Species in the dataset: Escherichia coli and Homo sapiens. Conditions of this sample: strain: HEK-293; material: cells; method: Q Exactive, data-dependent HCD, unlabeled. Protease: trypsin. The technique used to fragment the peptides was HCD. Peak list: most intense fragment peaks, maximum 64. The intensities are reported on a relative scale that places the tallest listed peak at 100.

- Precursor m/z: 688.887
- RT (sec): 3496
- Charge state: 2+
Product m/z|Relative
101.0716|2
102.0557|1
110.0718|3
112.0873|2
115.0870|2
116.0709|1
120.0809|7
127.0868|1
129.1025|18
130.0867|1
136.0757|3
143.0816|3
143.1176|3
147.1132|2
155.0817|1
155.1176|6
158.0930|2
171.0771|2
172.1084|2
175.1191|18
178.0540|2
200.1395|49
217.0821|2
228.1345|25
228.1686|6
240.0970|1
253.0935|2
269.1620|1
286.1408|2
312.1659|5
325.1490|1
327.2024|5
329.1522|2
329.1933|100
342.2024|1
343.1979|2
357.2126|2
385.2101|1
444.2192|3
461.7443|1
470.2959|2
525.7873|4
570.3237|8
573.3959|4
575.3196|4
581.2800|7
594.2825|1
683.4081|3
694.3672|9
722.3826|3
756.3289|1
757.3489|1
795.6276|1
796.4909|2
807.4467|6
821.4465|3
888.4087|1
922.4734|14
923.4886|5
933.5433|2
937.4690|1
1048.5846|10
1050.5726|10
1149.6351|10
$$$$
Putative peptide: (+57.02)-GIVKDIIHDPGR
Match confidence: 0.70
Marked peaks:
y1	175.1191
y3	329.1933
y4	444.2192
y5	581.2800
y6	694.3672
y7	807.4467
y8	922.4734
y8++	461.7443
y9	1050.5726
y9++	525.7873
y10	1149.6351
y10++	575.3196
b2	228.1345
b3	327.2024
b5	570.3237
b6	683.4081
b7	796.4909
b8	933.5433
b9	1048.5846
y1-NH3	158.0930
y3-NH3	312.1659
a2	200.1395
int(PG-CO)	127.0868
int(PG)	155.0817
int(VK)	228.1686
int(HD)	253.0935
int(DII)	342.2024
int(VKD)	343.1979
int(KDI)	357.2126
int(KDII)	470.2959
imm H	110.0718
imm R-NH3	112.0873